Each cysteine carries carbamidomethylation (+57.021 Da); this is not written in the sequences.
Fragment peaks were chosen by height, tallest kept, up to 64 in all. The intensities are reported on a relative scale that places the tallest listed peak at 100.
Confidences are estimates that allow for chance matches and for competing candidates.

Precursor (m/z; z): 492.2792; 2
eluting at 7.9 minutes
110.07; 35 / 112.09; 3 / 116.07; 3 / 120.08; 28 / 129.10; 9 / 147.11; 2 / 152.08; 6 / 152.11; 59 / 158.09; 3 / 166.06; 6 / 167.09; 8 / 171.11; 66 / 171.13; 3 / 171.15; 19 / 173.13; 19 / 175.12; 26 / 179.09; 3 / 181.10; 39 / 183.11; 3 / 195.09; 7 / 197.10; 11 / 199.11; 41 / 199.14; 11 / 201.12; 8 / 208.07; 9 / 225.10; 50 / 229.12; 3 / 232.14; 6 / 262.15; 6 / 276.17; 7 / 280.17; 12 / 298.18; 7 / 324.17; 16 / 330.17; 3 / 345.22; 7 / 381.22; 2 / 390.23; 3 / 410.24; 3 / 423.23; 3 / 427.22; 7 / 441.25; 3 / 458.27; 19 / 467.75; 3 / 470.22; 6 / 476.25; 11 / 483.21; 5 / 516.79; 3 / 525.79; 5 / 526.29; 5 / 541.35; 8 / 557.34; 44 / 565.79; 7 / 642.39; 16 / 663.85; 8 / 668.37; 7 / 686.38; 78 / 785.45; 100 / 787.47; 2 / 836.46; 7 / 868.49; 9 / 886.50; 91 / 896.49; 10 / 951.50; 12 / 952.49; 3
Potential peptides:
#1 PTVEVK[Crotonyl]SR	90%
Mods: crotonylation on K6
Elemental formula: C43H74N12O14
Calculated monoisotopic mass: 982.5447 Da
Precursor error: -0.9 ppm
Share of listed intensity explained: 59%
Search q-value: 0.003
Protein: Small ribosomal subunit protein uS7 (rpsG, P66607)
Position in protein: 71-78
Protein's organism: Escherichia coli
Order not shown by the fragments: none
Identified fragments: 112.09 -> R-NH3 immonium; 158.09 -> y1-NH3; 171.11 -> a2; 173.13 -> int(TV-CO); 175.12 -> y1; 181.10 -> b2-H2O; 183.11 -> int(TV-H2O); 199.11 -> b2; 201.12 -> int(TV); 229.12 -> int(VE); 262.15 -> y2; 280.17 -> b3-H2O; 298.18 -> b3; 330.17 -> int(TVE); 427.22 -> b4; 441.25 -> y3-NH3; 458.27 -> y3; 526.29 -> b5; 557.34 -> y4; 668.37 -> y5-H2O; 686.38 -> y5; 785.45 -> y6; 868.49 -> y7-H2O; 886.50 -> y7

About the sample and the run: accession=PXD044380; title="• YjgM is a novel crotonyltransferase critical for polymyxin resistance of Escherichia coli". The sample was taken from Escherichia coli. The enzyme used for digestion was trypsin. Note that the data were acquired on Q Exactive with HCD fragmentation.